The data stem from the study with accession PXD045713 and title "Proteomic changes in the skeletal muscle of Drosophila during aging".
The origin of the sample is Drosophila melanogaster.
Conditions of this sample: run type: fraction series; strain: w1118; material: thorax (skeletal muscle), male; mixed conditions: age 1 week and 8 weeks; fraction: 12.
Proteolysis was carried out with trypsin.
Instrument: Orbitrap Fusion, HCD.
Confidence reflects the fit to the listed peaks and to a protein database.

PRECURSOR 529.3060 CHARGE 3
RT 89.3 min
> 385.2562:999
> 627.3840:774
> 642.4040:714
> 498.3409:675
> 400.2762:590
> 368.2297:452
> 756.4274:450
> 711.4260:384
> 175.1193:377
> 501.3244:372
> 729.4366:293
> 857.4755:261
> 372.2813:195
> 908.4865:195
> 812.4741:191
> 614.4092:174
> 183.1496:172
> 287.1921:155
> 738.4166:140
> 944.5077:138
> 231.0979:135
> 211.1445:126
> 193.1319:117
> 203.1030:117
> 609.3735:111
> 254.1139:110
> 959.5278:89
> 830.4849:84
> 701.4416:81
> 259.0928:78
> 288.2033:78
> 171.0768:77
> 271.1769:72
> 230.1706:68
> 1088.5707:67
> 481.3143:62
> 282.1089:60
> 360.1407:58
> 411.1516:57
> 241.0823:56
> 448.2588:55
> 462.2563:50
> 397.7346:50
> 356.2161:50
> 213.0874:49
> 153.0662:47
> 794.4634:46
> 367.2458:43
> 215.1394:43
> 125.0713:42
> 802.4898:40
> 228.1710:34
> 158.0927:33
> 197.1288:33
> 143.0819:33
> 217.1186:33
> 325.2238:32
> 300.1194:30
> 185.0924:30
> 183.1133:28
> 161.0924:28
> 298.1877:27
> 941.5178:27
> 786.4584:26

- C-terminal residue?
  Arginine [R].

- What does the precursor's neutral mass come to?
  Applying (m/z − 1.00728) × 3 yields 1584.896 Da.

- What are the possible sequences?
  (tmt)-GLELSTEELPIR - confident, 99%

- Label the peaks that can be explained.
  y3	385.2562
y5	627.3840
b4	642.4040
y4	498.3409
b2	400.2762
y3-NH3	368.2297
y6	756.4274
b5-H2O	711.4260
y1	175.1193
a3	501.3244
b5	729.4366
y7	857.4755
a2	372.2813
b6-H2O	812.4741
a4	614.4092
int LP-CO	183.1496
b1	287.1921
y6-H2O	738.4166
y8	944.5077
int TE	231.0979
int LP	211.1445
y3^2	193.1319
int TE-CO	203.1030
y5-H2O	609.3735
b7	959.5278
b6	830.4849
a5	701.4416
int EE	259.0928
y2	288.2033
y2-NH3	271.1769
cleaved tag	230.1706
b8	1088.5707
y4-NH3	481.3143
int TEE	360.1407
int EE-H2O	241.0823
int LEL	356.2161
int TE-H2O	213.0874
y3-H2O	367.2458
a6	802.4898
y1-NH3	158.0927
b7-H2O	941.5178

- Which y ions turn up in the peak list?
  y1, y2, y3, y4, y5, y6, y7 and y8.